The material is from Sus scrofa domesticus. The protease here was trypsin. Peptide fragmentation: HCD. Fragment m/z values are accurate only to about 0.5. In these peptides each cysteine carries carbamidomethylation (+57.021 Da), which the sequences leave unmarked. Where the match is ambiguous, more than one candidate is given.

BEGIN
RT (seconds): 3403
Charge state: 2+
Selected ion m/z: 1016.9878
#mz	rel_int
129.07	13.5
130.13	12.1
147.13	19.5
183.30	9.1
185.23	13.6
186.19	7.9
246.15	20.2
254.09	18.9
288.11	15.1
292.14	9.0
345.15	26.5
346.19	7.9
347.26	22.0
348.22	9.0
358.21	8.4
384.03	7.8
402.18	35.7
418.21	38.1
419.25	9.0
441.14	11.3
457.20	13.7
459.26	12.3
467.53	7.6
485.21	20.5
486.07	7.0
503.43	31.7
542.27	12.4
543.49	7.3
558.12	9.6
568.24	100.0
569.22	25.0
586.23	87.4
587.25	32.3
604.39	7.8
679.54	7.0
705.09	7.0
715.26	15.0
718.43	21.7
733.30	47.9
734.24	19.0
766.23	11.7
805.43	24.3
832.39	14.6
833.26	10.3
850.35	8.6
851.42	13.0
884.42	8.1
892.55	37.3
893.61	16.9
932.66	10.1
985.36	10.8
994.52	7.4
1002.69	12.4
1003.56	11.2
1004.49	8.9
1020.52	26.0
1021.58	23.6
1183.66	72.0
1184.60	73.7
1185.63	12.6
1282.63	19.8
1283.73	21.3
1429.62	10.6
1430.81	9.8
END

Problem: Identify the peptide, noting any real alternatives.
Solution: [+27.9949]-VCGGTTFVYQSSSNVATVK
Confidence: fairly high
Next best: none

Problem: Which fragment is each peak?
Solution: 129.07 -> y1-H2O | 147.13 -> y1 | 246.15 -> y2 | 288.11 -> b2 | 345.15 -> b3 | 347.26 -> y3 | 384.03 -> b4-H2O | 402.18 -> b4 | 418.21 -> y4 | 419.25 -> y4 13C | 485.21 -> b5-H2O | 486.07 -> b5-H2O 13C | 586.23 -> b6-H2O | 587.25 -> b6-H2O 13C | 604.39 -> b6 | 718.43 -> y7 | 733.30 -> b7-H2O | 734.24 -> b7-H2O 13C | 805.43 -> y8 | 832.39 -> b8-H2O | 850.35 -> b8 | 892.55 -> y9 | 893.61 -> y9 13C | 1020.52 -> y10 | 1183.66 -> y11 | 1282.63 -> y12 | 1429.62 -> y13 | 1430.81 -> y13 13C

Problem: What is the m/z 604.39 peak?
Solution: Assignment for m/z 604.39: b6, i.e. the first 6 residues (VCGGTT), charge 1+.